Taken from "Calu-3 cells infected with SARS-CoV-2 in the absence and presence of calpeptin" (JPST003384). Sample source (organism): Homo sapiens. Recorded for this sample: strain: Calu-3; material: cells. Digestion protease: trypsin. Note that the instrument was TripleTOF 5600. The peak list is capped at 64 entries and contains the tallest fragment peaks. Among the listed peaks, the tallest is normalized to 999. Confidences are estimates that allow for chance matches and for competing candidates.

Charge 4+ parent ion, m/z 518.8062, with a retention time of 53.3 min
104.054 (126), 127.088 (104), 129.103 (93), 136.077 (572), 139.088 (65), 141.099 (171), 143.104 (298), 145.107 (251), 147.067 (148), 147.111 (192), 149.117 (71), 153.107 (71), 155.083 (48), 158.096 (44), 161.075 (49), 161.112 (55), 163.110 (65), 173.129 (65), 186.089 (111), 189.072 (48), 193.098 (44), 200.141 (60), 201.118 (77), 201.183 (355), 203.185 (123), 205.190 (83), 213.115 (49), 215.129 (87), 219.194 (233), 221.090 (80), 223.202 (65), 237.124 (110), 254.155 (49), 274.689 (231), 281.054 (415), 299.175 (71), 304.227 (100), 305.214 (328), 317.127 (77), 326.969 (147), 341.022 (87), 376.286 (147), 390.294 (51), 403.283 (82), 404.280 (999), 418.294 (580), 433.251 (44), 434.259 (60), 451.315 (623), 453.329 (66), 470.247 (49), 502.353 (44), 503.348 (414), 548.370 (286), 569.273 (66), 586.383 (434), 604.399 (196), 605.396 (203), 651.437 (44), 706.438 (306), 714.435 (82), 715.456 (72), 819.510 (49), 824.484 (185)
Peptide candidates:
1) [+304.2054]-VVTYGMANLLTGPK[+304.2054]: very high
Theoretical neutral mass: 2071.1961 Da; Precursor mass error: -0.2 ppm; From protein: Synaptic vesicle membrane protein VAT-1 homolog (VAT1, Q99536); Position in protein: 282-295; Species: Homo sapiens; Measured neutral mass: 2071.196 Da
Interpreted peaks:
Imm-M: 104.054
Imm-Y: 136.077
internal-AN: 186.089
internal-YG-28: 193.098
internal-YG: 221.090
y(2)^2: 274.689
tag ion: 305.214
internal-MAN: 317.127
a(1): 376.286
b(1): 404.280
y(1): 451.315
b(2): 503.348
y(2): 548.370
b(3)-18: 586.383
b(3): 604.399
y(3): 605.396
y(4): 706.438
y(5): 819.510
b(5): 824.484